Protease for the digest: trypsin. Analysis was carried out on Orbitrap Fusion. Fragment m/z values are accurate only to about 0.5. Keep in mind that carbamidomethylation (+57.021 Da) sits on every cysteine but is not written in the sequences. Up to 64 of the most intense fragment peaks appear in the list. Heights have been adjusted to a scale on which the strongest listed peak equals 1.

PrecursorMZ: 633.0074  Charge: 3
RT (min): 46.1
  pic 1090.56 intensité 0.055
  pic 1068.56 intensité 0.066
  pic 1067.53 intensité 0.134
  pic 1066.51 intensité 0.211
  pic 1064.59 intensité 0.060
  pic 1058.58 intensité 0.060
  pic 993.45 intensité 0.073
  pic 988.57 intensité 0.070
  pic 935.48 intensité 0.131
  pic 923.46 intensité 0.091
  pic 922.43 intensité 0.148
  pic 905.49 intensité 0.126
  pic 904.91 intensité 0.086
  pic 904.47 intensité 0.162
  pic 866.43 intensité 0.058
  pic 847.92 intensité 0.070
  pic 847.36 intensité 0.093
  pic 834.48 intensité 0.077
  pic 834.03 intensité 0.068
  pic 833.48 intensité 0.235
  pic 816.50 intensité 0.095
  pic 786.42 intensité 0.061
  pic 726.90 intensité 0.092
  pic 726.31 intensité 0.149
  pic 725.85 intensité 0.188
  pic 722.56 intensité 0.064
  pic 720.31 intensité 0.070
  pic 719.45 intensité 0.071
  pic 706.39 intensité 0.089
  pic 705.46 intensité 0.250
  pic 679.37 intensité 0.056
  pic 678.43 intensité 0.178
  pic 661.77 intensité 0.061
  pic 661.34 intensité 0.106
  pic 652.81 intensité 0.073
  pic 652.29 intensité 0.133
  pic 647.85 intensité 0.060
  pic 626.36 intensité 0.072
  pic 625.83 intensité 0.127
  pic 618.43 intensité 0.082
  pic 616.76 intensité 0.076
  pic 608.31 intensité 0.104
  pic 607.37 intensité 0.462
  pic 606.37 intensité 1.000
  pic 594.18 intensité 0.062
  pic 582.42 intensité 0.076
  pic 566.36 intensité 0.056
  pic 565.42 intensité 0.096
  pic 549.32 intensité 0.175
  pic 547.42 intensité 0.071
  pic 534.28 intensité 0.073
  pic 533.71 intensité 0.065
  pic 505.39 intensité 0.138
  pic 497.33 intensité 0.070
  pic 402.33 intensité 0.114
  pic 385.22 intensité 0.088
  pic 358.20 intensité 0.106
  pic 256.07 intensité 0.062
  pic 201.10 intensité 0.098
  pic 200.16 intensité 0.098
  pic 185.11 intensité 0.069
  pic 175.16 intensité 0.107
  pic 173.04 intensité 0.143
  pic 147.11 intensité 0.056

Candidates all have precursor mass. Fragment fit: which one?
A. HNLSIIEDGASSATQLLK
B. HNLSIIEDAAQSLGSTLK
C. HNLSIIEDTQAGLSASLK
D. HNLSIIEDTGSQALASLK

Answer: B

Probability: 0.99
Identified fragments: 705.46 [y7]; 833.48 [y8]; 725.85 [b14 2+]; 678.43 [b6]; 904.47 [y9 or b8-H2O]; 922.43 [b8]; 505.39 [y5]; 661.34 [b6-NH3]; 565.42 [b5]; 816.50 [y8-NH3]; 923.46 [b8 isotope]; 706.39 [y7 isotope]; 618.43 [y6]; 993.45 [b9]; 547.42 [b5-H2O]; 497.33 [b9 2+]; 1064.59 [b10]; 679.37 [b6 isotope]; 147.11 [y1]; 1090.56 [y11]